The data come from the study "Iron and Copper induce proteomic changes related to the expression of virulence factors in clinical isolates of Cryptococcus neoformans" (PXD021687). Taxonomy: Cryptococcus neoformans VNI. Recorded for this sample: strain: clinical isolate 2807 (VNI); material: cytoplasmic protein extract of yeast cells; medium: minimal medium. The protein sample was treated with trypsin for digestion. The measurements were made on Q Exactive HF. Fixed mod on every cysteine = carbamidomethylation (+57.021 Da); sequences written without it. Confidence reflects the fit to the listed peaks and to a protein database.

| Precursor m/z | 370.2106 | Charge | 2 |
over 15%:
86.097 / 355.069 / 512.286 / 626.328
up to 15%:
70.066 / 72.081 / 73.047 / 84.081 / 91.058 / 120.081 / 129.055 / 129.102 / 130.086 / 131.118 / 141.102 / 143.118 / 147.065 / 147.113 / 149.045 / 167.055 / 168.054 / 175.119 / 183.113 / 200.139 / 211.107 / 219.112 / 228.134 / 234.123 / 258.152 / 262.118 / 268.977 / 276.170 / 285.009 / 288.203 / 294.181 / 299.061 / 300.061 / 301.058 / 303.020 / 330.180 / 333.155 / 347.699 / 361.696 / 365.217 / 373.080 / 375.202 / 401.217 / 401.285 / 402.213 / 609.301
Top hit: GVAAFFK
Reliability: 70%
Other contenders: none of these (confidence 30%)
Neutral mass: 738.407 Da
Fragment annotation: [(72.081, "imm. V"), (84.081, "imm. K-NH3"), (120.081, "imm. F"), (129.102, "a2"), (130.086, "y1-NH3"), (147.113, "y1"), (200.139, "a3"), (228.134, "b3"), (276.170, "y2-H2O"), (294.181, "y2"), (361.696, "p-NH3²⁺"), (512.286, "y4")]